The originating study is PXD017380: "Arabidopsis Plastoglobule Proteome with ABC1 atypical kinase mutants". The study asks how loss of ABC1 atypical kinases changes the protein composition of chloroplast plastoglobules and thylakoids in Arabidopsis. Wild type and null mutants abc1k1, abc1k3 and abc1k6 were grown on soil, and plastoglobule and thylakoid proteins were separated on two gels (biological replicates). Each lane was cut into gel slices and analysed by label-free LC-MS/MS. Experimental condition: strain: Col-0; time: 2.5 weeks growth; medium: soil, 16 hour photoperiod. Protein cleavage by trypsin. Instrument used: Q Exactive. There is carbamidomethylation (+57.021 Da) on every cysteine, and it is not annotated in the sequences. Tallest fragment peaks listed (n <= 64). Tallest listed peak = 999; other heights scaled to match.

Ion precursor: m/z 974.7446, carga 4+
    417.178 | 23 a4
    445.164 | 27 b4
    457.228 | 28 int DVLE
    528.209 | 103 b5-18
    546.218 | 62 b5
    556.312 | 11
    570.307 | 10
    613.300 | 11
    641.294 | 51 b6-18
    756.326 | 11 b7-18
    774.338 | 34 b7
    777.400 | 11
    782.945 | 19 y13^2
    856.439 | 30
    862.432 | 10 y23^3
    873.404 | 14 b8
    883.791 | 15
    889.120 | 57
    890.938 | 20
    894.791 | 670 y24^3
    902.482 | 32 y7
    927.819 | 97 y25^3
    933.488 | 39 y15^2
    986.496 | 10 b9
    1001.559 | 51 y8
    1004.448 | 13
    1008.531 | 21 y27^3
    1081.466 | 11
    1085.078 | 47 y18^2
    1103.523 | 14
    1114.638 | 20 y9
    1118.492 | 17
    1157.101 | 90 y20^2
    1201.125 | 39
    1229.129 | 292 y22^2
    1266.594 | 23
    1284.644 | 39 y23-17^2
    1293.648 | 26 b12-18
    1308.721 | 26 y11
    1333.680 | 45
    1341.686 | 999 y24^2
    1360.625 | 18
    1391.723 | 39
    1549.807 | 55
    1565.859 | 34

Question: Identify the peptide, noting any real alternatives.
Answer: [Gln->pyro-Glu]-QDAFTLDVLEVPQGSGSGFVWDKQGHIVTNYHVIR
Posterior probability: 0.99

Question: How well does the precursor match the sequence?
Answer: That is an error of +4.2 ppm, since the calculated m/z is 974.7405.

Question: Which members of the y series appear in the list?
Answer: y7, y8, y9, y11, y13, y15, y18, y20, y22, y23, y24, y25 and y27.

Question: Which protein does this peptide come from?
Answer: Protease Do-like 1, chloroplastic (DEGP1, O22609), residues 142 to 176; it is shared, with other genes numbering 1.